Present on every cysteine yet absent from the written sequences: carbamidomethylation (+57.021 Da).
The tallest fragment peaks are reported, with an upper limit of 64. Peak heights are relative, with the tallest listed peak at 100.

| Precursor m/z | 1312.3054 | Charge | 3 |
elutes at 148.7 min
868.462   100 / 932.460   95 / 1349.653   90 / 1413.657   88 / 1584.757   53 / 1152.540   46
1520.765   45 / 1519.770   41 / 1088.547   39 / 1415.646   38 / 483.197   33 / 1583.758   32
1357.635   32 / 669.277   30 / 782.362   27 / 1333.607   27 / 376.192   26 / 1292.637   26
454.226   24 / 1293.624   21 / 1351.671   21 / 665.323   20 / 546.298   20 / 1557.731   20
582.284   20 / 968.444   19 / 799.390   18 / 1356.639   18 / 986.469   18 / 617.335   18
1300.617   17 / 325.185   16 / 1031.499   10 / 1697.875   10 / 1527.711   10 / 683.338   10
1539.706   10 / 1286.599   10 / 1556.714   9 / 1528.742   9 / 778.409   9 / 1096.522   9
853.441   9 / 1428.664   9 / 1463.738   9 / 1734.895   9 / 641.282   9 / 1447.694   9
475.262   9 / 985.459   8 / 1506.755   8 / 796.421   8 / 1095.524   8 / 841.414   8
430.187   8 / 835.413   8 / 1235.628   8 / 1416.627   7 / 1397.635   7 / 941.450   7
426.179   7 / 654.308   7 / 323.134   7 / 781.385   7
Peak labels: 325.185: internal PNL, 376.192: y3, 426.179: b3-NH3, 430.187: internal WGW, 454.226: internal PNLE, 475.262: y4, 483.197: b4-NH3, 546.298: y5, 582.284: internal PNLEQ, 617.335: y6, 669.277: b5-NH3, 683.338: internal PNLEQT, 781.385: b6-H2O, 782.362: b6-NH3, 799.390: b6, 835.413: y8, 868.462: y9-CH4SO, 932.460: y9, 968.444: b7-NH3, 985.459: b7, 1088.547: y11-CH4SO, 1095.524: y10, 1096.522: y10 isotope, 1152.540: y11, 1286.599: b10, 1292.637: y13-CH4SO, 1349.653: y14-CH4SO, 1351.671: y27-H2O++, 1356.639: y13, 1357.635: b11, 1413.657: y14, 1428.664: b12, 1519.770: y16-CH4SO, 1520.765: y16-CH4SO isotope, 1539.706: b13-NH3, 1556.714: b13, 1583.758: y16, 1584.757: y16 isotope
Putative peptide: QQWGWLWTEAAAQPNLEQTLGIGGFGYPAM[+15.9949]AAVNSR
Probability correct: 0.90
Formula: C178H260N48O52S
Precursor error: +1.2 ppm
Bond coverage: 17 of 35
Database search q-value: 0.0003
Protein match: protein disulfide-isomerase (MEDL_3783, A0A8S3PWP0)
Protein positions: 187-222
Organism: Mytilus edulis
Residues the ladder does not order: Q1-L6, T8-A10, P14-L20, G21-I22, G24-F25, A29-M30, N34-R36

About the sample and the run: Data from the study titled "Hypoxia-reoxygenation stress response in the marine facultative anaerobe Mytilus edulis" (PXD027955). Taxonomy: Mytilus edulis. Sample details: material: digestive gland mitochondria; extract: phosphoprotein enrichment; treatment: hypoxia-reoxygenation (10 min anoxia, 15 min reoxygenation). enzyme=trypsin. The measurements were made on Q Exactive.